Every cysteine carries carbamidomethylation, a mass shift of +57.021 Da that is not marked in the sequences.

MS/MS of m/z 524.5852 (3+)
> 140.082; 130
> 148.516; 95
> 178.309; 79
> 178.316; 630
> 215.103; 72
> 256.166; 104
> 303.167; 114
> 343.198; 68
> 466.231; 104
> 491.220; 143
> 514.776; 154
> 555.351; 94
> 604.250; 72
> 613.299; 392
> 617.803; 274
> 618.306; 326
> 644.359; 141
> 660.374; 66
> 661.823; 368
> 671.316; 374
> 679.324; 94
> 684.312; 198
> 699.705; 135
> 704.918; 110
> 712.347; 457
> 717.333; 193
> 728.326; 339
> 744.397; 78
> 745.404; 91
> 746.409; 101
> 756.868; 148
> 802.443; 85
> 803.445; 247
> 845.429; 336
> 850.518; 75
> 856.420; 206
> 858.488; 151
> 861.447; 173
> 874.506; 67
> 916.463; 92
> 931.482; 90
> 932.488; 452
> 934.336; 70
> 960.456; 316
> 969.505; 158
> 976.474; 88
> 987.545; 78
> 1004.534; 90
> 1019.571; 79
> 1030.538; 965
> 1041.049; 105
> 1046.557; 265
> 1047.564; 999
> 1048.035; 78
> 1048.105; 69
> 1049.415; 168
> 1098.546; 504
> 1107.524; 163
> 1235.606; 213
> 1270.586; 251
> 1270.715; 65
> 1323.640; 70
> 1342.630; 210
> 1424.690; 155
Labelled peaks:
  861.447 y7
  976.474 y8
  679.324 y11(2+)
  604.250 z5
  717.333 z6
  845.429 z7
  960.456 z8
  1107.524 z9
  1270.586 z10
  671.316 z11(2+)
  215.103 b2
  303.167 c3
  466.231 c4
  613.299 c5
  728.326 c6
  856.420 c7
  969.505 c8
  1098.546 c9
  1235.606 c10
  618.306 c10(2+)
  661.823 c11(2+)
  712.347 c12(2+)
  1342.630 z11+H
Best match: VDAYFDKIEHSTF, firm, 99%
Mods: none | Precursor mass error: +2.2 ppm | Bonds covered: 11 of 12 | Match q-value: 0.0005 | From protein: Low-density lipoprotein receptor-related protein 2 (LRP2, P98164) | Protein positions: 887-899 | Observed mass: 1570.734 Da | Order not shown by the fragments: V1-D2

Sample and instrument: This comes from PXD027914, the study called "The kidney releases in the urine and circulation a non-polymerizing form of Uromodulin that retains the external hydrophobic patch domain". Source organism: Homo sapiens. Experimental condition: method: Orbitrap Fusion Lumos, chymotrypsin digest, EThcD. Protease used: chymotrypsin. The peptide ions were fragmented by EThcD.